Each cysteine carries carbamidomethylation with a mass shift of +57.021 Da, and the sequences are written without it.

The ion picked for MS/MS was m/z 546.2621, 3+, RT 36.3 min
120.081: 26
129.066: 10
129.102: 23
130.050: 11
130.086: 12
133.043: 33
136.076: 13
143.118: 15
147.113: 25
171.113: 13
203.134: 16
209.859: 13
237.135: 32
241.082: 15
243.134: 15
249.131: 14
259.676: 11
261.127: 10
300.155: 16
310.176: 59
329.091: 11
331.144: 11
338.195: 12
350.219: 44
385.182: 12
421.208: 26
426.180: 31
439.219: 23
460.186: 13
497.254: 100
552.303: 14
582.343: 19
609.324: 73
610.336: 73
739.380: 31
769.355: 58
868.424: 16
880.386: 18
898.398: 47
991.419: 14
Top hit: VHIM[Oxidation]LEECGLEYK
Conf.: near certain, 99%
Elemental formula: C71H113N17O23S2; Theoretical neutral mass: 1635.7637 Da; Matched intensity: 83%; Bond coverage: 11 of 12; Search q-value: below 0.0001; Observed mass: 1635.764 Da
Labelled peaks: y1-H2O at 129.102; y1-NH3 at 130.086; imm C(cam) at 133.043; imm Y at 136.076; int GL-CO at 143.118; y1 at 147.113; int GL at 171.113; b2 at 237.135; int LE at 243.134; b4++ at 249.131; int IM[Oxidation] at 261.127; int GLE at 300.155; y2 at 310.176; int CGL at 331.144; b3 at 350.219; y6++ at 385.182; y3-H2O at 421.208; y3 at 439.219; int ECGL at 460.186; b4 at 497.254; y4 at 552.303; a5 at 582.343; y5 at 609.324; b5 at 610.336; b6 at 739.380; y6 at 769.355; b7 at 868.424; y7-H2O at 880.386; y7 at 898.398

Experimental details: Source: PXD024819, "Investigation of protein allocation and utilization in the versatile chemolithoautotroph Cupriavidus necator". Taxonomy: Cupriavidus necator H16. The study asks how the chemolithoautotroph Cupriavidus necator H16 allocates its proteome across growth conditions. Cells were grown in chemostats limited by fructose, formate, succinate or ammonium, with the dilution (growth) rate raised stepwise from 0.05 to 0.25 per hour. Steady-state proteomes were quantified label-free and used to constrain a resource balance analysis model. The sample: strain: H16 (DSM 428); genome: GCA_000009285.2; material: whole cells; setting: chemostat steady state; medium: minimal medium, ammonium limitation (fructose carbon source); dilution rate: 0.25 per hour. The peptides result from digestion with trypsin. These are HCD spectra acquired on Q Exactive HF.